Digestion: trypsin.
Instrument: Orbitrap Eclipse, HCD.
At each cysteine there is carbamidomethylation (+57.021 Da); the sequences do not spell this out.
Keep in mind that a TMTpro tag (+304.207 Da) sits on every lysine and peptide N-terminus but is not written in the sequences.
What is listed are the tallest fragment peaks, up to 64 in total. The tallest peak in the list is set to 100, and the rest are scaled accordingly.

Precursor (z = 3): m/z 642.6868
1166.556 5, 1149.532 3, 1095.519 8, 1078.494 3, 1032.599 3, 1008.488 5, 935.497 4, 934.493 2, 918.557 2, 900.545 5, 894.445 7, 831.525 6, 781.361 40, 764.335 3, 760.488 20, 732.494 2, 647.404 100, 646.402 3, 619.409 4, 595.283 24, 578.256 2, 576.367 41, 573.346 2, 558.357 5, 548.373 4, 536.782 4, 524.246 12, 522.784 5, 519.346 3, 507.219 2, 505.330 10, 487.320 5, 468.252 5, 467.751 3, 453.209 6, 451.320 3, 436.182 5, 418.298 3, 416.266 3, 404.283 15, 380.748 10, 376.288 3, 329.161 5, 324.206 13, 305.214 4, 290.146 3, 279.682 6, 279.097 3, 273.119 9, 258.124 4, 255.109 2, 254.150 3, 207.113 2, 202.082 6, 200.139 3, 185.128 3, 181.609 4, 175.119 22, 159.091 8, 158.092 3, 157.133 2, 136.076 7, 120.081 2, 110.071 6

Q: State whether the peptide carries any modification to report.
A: Negative.

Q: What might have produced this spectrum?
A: {"VTAAIASNIWAAYDR": 0.99}

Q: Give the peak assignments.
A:
ion	m/z
immonium Y	136.076
internal AI-CO	157.133
y1-NH3	158.092
immonium W	159.091
y1	175.119
internal AI	185.128
internal SN	202.082
internal WA	258.124
y2-NH3	273.119
internal YD	279.097
y2	290.146
intact tag	305.214
internal WAA	329.161
a1	376.288
b1	404.283
y3-NH3	436.182
y3	453.209
b2-H2O	487.320
b2	505.330
y4-NH3	507.219
y4	524.246
a3	548.373
b3-H2O	558.357
b3	576.367
y5-NH3	578.256
y5	595.283
a4	619.409
b4	647.404
a5	732.494
b5	760.488
y6-NH3	764.335
y6	781.361
b6	831.525
y7	894.445
b7-H2O	900.545
b7	918.557
y8	1008.488
b8	1032.599
y9-NH3	1078.494
y9	1095.519
y10-NH3	1149.532
y10	1166.556

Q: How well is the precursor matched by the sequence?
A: Expected m/z 642.6850; deviation +2.8 ppm.

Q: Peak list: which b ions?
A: b1, b2, b3, b4, b5, b6, b7 and b8.

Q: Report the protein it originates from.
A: Ragulator complex protein LAMTOR2 (LAMTOR2, Q9Y2Q5), residues 44 to 58.

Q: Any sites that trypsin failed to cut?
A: There are none.